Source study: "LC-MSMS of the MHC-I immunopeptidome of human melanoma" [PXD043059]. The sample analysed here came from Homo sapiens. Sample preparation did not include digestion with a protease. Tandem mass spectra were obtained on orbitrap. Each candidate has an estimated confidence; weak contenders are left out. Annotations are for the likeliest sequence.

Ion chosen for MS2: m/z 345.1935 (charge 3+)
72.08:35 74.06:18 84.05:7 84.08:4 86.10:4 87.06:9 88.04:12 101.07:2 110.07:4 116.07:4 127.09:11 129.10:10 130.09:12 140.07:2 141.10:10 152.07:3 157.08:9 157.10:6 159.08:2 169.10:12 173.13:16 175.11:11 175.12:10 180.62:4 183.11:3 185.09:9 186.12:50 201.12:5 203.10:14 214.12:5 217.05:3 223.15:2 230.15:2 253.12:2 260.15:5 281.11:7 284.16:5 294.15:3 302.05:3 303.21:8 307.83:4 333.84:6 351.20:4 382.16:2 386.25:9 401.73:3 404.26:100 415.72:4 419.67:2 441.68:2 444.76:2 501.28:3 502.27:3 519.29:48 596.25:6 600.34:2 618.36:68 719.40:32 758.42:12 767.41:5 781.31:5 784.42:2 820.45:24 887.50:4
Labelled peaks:
* 175.12 = y1 +R
* 303.21 = y2 +K
* 404.26 = y3 +T
* 519.29 = y4 +D
* 260.15 = y4 2+
* 618.36 = y5 +V
* 719.40 = y6 +T
* 820.45 = y7 +T
* 214.12 = b2 +NV
* 386.25 = y3-H2O
* 501.28 = y4-H2O
* 502.27 = y4-NH3
* 600.34 = y5-H2O
* 351.20 = y6-H2O 2+
* 401.73 = y7-H2O 2+
* 87.06 = a1
* 186.12 = a2
* 173.13 = internal VT-CO
* 175.11 = internal TT-CO
* 183.11 = internal VT-H2O
* 185.09 = internal TT-H2O
* 201.12 = internal VT
* 203.10 = internal TT
* 230.15 = internal TK
* 72.08 = immonium V
* 74.06 = immonium T
* 84.08 = immonium K-NH3
* 88.04 = immonium D
Shortlist:
1. NVTTVDTKR (confidence 0.99)
Modified residues: none | Theoretical neutral mass: 1032.5564 Da | Precursor mass error: +2.2 ppm | Explained intensity: 74% | Backbone bonds with an ion: 7 of 8 | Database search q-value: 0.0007 | Residues the ladder does not order: N1-V2